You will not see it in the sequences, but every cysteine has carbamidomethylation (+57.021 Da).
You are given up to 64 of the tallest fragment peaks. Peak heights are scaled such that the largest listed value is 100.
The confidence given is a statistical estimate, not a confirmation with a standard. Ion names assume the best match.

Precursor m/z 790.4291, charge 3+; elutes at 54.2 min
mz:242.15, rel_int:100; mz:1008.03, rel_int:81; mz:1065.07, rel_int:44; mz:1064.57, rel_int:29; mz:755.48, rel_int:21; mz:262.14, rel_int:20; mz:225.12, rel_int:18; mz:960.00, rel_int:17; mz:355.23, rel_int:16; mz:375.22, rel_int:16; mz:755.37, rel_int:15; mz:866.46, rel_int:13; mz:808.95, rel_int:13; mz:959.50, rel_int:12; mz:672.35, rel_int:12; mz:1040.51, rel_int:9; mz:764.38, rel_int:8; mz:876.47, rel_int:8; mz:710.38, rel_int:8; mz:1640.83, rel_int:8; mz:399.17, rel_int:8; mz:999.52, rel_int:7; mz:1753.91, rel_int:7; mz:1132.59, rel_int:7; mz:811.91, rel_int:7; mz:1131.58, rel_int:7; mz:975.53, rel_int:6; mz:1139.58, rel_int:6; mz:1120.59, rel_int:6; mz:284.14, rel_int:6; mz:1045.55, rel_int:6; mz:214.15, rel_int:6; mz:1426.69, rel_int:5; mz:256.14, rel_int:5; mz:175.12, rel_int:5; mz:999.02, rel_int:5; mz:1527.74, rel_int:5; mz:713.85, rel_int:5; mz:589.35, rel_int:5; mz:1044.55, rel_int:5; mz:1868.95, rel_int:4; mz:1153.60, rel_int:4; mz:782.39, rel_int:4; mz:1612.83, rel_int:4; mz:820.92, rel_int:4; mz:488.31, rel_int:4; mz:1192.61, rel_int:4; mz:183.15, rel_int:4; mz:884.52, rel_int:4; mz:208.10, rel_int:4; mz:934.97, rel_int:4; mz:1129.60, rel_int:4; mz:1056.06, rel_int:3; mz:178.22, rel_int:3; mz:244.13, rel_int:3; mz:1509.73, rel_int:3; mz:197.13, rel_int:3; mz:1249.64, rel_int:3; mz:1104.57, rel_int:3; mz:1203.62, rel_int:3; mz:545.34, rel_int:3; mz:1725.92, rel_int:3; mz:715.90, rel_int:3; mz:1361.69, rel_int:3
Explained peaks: 262.14 y2, 375.22 y3, 488.31 y4, 589.35 y5, 876.47 y8, 975.53 y9, 1104.57 y10, 715.90 y13 2+, 808.95 y15 2+, 866.46 y16 2+, 959.50 y17 2+, 1008.03 y18 2+, 672.35 y18 3+, 1064.57 y19 2+, 242.15 b2, 355.23 b3, 244.13 y2-H2O, 999.02 y18-H2O 2+, 999.52 y18-NH3 2+, 1056.06 y19-NH3 2+, 225.12 b2-NH3, 214.15 a2, 256.14 int PW-CO, 284.14 int PW, 399.17 int PWD, 960.00 y17 2+ M+1, 1065.07 y19 2+ M+1
First choice: IQLPWDSVGRLEVGTETIIDK
Estimated confidence: almost certain
PTMs: none
Formula: C106H173N27O34
Monoisotopic mass: 2368.2638 Da
Precursor error: +0.7 ppm
From protein: Hydroxymethylglutaryl-CoA synthase, mitochondrial (HMGCS2, P54868)
Residues: 117-137

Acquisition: The sample originates from Homo sapiens. The sample was digested using trypsin. Acquisition details: instrument Orbitrap Fusion Lumos, fragmentation HCD.